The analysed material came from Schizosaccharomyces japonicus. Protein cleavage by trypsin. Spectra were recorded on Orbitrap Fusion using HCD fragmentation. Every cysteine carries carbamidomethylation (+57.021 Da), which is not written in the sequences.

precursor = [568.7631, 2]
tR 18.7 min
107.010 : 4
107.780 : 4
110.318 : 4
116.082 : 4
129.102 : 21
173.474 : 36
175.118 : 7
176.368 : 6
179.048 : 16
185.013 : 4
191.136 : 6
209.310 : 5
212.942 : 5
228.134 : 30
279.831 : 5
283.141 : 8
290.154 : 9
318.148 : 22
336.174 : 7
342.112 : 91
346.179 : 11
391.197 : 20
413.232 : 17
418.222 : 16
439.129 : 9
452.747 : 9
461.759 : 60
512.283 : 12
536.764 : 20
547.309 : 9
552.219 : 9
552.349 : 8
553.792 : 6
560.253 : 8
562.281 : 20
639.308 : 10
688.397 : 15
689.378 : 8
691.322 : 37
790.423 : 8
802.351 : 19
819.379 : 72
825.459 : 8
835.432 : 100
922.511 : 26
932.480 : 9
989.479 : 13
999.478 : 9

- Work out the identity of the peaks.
  175.12 -> y1, 290.15 -> a3, 318.15 -> b3, 536.76 -> p-CH4SO++, 560.25 -> p-NH3++, 562.28 -> y4, 691.32 -> y5, 802.35 -> y6-NH3, 819.38 -> y6, 932.48 -> y7, 989.48 -> y8

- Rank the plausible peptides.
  {"M(+15.99)GIQECVQR": 0.99}

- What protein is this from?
  Curved DNA-binding protein Cdb4 (cdb4, B6JVH1), residues 295 to 303.